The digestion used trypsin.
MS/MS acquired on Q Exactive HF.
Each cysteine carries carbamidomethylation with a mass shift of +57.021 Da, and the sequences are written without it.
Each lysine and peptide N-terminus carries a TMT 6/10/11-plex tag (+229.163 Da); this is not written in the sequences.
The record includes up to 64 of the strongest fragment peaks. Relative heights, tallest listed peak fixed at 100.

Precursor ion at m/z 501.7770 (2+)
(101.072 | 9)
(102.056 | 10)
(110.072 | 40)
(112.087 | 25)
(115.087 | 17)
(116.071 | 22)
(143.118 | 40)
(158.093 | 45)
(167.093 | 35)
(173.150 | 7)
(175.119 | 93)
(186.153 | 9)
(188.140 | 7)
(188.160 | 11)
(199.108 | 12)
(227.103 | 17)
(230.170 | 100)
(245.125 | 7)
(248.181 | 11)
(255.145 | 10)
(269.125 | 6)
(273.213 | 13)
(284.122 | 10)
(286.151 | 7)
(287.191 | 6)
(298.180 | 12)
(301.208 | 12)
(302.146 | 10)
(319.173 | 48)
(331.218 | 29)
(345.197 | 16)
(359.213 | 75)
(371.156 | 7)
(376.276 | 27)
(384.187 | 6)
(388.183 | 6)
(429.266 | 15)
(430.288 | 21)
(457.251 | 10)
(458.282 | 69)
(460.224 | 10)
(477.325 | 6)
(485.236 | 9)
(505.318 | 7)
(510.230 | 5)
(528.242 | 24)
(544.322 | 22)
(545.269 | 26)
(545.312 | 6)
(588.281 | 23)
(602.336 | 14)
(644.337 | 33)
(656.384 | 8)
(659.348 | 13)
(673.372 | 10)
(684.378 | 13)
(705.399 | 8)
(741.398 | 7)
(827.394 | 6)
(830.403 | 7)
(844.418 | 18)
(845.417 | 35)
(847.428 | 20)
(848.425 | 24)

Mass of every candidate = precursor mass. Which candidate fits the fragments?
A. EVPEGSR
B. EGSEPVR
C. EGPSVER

(A)
Count the b and y ions that match: 8 for A, 3 for B and 3 for C.

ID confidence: 95%
Assignments: 230.170 (intact tag), 175.119 (y1), 359.213 (b1), 458.282 (b2), 319.173 (y3), 158.093 (y1-NH3), 644.337 (y6), 331.218 (a1), 545.269 (y5), 112.087 (immonium R-NH3), 528.242 (y5-NH3), 430.288 (a2), 684.378 (b4), 302.146 (y3-NH3), 284.122 (internal-PEG), 102.056 (immonium E), 656.384 (a4), 245.125 (y2-NH3), 741.398 (b5), 371.156 (internal-PEGS)